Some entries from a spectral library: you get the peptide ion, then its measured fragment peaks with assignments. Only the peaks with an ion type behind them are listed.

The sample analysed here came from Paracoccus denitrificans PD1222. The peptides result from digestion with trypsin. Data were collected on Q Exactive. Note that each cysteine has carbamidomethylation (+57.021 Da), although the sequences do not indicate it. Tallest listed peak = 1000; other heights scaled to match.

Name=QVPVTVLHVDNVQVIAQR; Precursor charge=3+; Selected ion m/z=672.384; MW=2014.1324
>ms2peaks
(169.134,256) [int(VP-28)]
(173.129,21) [int(VT-28)]
(175.119,96) [y1]
(183.113,682) [int(VT-18)]
(197.129,157) [int(VP)]
(200.140,1000) [a2]
(201.123,42) [int(VT)]
(209.140,22) [int(HV-28)]
(210.124,246) [b2-18]
(211.108,66) [b2-17]
(223.155,15) [int(LH-28)]
(228.134,289) [b2]
(237.135,27) [int(HV)]
(251.150,36) [int(LH)]
(280.166,110) [int(PVT-18)]
(286.152,17) [y2-17]
(298.176,195) [int(PVT)]
(303.178,42) [y2]
(308.160,36) [b3-17]
(314.207,15) [int(TVL)]
(350.218,53) [int(VLH)]
(357.184,27) [y3-17]
(374.215,186) [y3]
(397.245,190) [int(VPVT)]
(428.214,29) [int(VDNV)]
(428.755,24) [b8-18^2]
(451.266,46) [int(TVLH)]
(487.299,232) [y4]
(510.329,107) [int(PVTVL)]
(586.367,236) [y5]
(596.673,15) [y16^3]
(601.829,32) [b11^2]
(639.849,135) [y11^2]
(647.388,158) [int(PVTVLH)]
(687.881,18) [y12-17^2]
(696.395,76) [y12^2]
(714.426,243) [y6]
(719.445,30) [b7-18]
(745.922,35) [y13^2]
(787.938,39) [y14-17^2]
(796.449,137) [y14^2]
(813.493,50) [y7]
(837.472,15) [y15-17^2]
(845.983,50) [y15^2]
(885.506,30) [y16-18^2]
(886.000,52) [y16-17^2]
(894.510,529) [y16^2]
(927.537,126) [y8]
(1025.534,17) [y9-17]
(1042.565,309) [y9]
(1141.632,295) [y10]
(1185.630,38) [b11-17]
(1202.657,29) [b11]
(1261.661,17) [y11-17]
(1278.693,319) [y11]
(1284.696,16) [b12-17]
(1301.717,18) [b12]
(1391.778,131) [y12]
(1490.842,17) [y13]
(1591.888,16) [y14]
Estimated probability: 0.99

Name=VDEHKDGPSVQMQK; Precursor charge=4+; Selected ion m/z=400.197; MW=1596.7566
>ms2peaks
(127.087,66) [int(GP-28)]
(129.103,619) [y1-18]
(130.087,248) [y1-17]
(147.113,406) [y1]
(155.082,44) [int(GP)]
(157.098,34) [int(PS-28)]
(167.082,296) [int(PS-18)]
(185.093,31) [int(PS)]
(187.108,167) [a2]
(215.103,268) [b2]
(217.082,73) [int(DE-28)]
(232.112,41) [int(QM-28)]
(245.076,56) [int(DE)]
(249.098,51) [int(EH-18)]
(257.161,262) [y2-18]
(258.145,685) [y2-17]
(260.107,307) [int(QM)]
(266.161,35) [int(HK)]
(267.110,75) [int(EH)]
(267.639,39) [y4^2]
(275.172,278) [y2]
(382.135,85) [int(DEH)]
(388.163,72) [int(QMQ)]
(406.212,603) [y3]
(439.704,36) [b8^2]
(453.212,58) [a4]
(474.215,346) [b9-18^2]
(481.205,113) [b4]
(483.221,266) [b9^2]
(516.261,267) [y4-18]
(517.245,1000) [y4-17]
(523.751,82) [b10-18^2]
(532.758,48) [b10^2]
(534.271,365) [y4]
(633.337,43) [y5]
(703.350,38) [y6-17]
(781.347,73) [b7]
(947.426,52) [b9-18]
(965.430,56) [b9]
Estimated probability: 0.99

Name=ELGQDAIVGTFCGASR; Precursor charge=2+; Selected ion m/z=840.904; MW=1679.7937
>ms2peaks
(120.081,27) [Imm-F]
(129.066,15) [int(GA)]
(157.134,16) [int(AI-28)]
(175.120,97) [y1]
(185.129,27) [int(AI)]
(185.165,30) [int(IV-28)]
(186.087,168) [int(GQ)]
(187.072,35) [int(DA)]
(213.160,31) [int(IV)]
(215.139,212) [a2]
(225.124,88) [b2-18]
(243.134,91) [b2]
(244.094,35) [int(QD)]
(262.152,49) [y2]
(299.172,149) [int(LGQ)]
(300.155,63) [b3]
(301.115,138) [int(GQD)]
(315.129,41) [int(QDA)]
(333.189,15) [y3]
(372.151,69) [int(GQDA)]
(390.210,72) [y4]
(410.202,76) [b4-18]
(411.187,30) [b4-17]
(414.196,47) [int(LGQD)]
(428.214,27) [b4]
(525.231,280) [b5-18]
(543.241,32) [b5]
(550.240,82) [y5]
(586.286,28) [a6]
(596.268,180) [b6-18]
(614.280,77) [b6]
(697.308,120) [y6]
(699.367,32) [a7]
(709.355,42) [b7-18]
(727.364,49) [b7]
(798.359,124) [y7]
(837.370,37) [y8-18]
(855.378,982) [y8]
(936.442,36) [y9-18]
(954.447,1000) [y9]
(1067.531,343) [y10]
(1138.565,231) [y11]
(1253.596,283) [y12]
(1438.686,78) [y14]
Estimated probability: 0.99

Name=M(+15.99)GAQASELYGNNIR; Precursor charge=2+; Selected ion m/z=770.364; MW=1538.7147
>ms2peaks
(112.088,51) [Imm-R-17]
(129.066,78) [int(GA)]
(136.076,576) [Imm-Y]
(141.067,138) [b2-64]
(175.119,608) [y1]
(177.070,142) [a2]
(200.103,354) [int(AQ)]
(205.064,968) [b2]
(212.103,299) [b3-64]
(248.108,199) [a3]
(249.161,165) [int(LY-28)]
(257.126,225) [int(GAQ)]
(276.102,833) [b3]
(277.156,205) [int(LY)]
(287.137,45) [int(QAS)]
(288.206,57) [y2]
(340.164,144) [b4-64]
(387.136,73) [b4-17]
(402.251,60) [y3]
(404.164,299) [b4]
(411.200,173) [b5-64]
(475.196,254) [b5]
(573.310,753) [y5]
(673.266,59) [b7-18]
(736.374,627) [y6]
(849.462,614) [y7]
(960.481,50) [y8-18]
(978.504,464) [y8]
(1065.532,1000) [y9]
(1136.569,861) [y10]
(1246.633,63) [y11-18]
(1247.609,186) [y11-17]
(1264.633,564) [y11]
(1335.651,55) [y12]
Estimated probability: 0.99

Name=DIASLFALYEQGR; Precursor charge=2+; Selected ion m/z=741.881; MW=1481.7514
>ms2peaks
(120.081,160) [Imm-F]
(136.076,88) [Imm-Y]
(157.133,37) [int(IA-28)]
(159.076,69) [int(AS)]
(175.119,143) [y1]
(185.129,43) [int(IA)]
(191.118,16) [int(FA-28)]
(201.124,1000) [a2]
(219.113,43) [int(FA)]
(229.119,833) [b2]
(232.141,110) [y2]
(233.165,30) [int(LF-28)]
(261.160,16) [int(LF)]
(272.161,72) [a3]
(282.146,33) [b3-18]
(300.155,300) [b3]
(330.181,18) [int(SLF-18)]
(332.196,60) [int(LFA)]
(343.170,35) [y3-17]
(348.191,49) [int(SLF)]
(360.198,181) [y3]
(369.177,490) [b4-18]
(387.187,178) [b4]
(419.233,59) [int(ASLF)]
(471.229,18) [y4-18]
(482.260,172) [b5-18]
(489.242,223) [y4]
(500.272,19) [b5]
(534.255,18) [int(LYEQ)]
(629.326,52) [b6-18]
(635.279,39) [y5-17]
(647.339,30) [b6]
(652.306,475) [y5]
(700.365,33) [b7-18]
(718.380,34) [b7]
(765.388,467) [y6]
(819.396,19) [y7-17]
(836.426,713) [y7]
(966.470,42) [y8-17]
(983.495,949) [y8]
(1096.577,207) [y9]
(1183.611,276) [y10]
(1254.650,196) [y11]
Estimated probability: 0.99